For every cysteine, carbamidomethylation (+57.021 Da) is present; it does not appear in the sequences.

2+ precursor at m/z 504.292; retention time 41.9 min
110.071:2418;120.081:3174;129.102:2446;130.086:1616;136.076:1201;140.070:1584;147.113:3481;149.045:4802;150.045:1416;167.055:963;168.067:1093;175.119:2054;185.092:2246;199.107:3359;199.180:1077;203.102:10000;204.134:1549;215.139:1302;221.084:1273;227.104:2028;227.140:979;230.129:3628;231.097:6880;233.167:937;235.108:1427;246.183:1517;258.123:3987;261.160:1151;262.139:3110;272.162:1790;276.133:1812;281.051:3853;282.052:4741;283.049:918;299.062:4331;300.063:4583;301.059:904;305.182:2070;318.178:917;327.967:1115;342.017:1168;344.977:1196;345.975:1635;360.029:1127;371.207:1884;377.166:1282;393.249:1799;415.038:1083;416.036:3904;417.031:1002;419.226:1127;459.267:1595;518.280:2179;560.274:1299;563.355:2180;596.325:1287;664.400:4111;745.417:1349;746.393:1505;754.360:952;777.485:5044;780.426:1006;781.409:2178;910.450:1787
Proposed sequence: TELTGLFVK
P(correct): 99%
Competing matches: nothing close
Mods: none
Theoretical neutral mass: 1006.5699 Da
Intensity explained: 32%
Bond coverage: 6 of 8
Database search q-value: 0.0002
Taxon: Bos taurus
Observed mass: 1006.569 Da
Residues whose order the peaks leave open: T1-E2, G5-L6
Explained peaks: 120.081 = imm F, 129.102 = y1-H2O, 130.086 = y1-NH3, 147.113 = y1, 203.102 = a2, 231.097 = b2, 246.183 = y2, 272.162 = internal LTG, 318.178 = internal GLF, 393.249 = y3, 419.226 = internal TGLF, 563.355 = y5, 664.400 = y6, 777.485 = y7

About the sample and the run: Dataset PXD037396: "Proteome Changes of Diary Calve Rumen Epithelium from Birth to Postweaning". Organism: Bos taurus. The sample: strain: Holstein; material: rumen epithelium. Protein cleavage by trypsin. The measurements used Q Exactive HF as the mass spectrometer and HCD for fragmentation.